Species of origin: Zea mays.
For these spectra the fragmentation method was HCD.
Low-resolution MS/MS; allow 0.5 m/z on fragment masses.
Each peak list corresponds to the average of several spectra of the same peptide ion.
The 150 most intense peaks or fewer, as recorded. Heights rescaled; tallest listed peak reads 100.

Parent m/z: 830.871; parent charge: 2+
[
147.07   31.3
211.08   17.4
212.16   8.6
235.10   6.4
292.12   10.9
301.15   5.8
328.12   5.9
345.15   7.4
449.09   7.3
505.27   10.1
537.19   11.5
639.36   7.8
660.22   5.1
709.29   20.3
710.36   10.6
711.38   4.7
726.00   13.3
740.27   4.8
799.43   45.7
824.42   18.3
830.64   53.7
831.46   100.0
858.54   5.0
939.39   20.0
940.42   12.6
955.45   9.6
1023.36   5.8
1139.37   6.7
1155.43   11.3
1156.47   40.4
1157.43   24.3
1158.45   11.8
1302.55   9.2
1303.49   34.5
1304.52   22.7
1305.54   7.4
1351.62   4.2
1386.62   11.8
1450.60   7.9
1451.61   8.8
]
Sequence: LPM(ox)FGC(cam)N(deam)DATQVYK
Estimated confidence: good, 95%
Modified residues: oxidation on M3, carbamidomethylation on C6 and deamidation on N7
Intensity explained: 50%
Backbone bonds with an ion: 10 of 13
From protein: Ribulose bisphosphate carboxylase small subunit, chloroplastic (RBCS, P05348)
Location: 118-131
Taxon: Zea mays
Order not shown by the fragments: L1-P2, G5-C6, Q11-V12
Peaks accounted for: 147.07 is y1 | 211.08 is b2 | 292.12 is y2-H2O | 505.27 is b4 | 537.19 is y4 | 709.29 is y6 | 710.36 is y6 iso1 | 726.00 is y12++ | 824.42 is y7 | 939.39 is y8 | 940.42 is y8 iso1 | 1023.36 is b9 | 1139.37 is y10-NH3 | 1156.47 is y10 | 1157.43 is y10 iso1 | 1303.49 is y11 | 1304.52 is y11 iso1 | 1351.62 is b12 | 1450.60 is y12 | 1451.61 is y12 iso1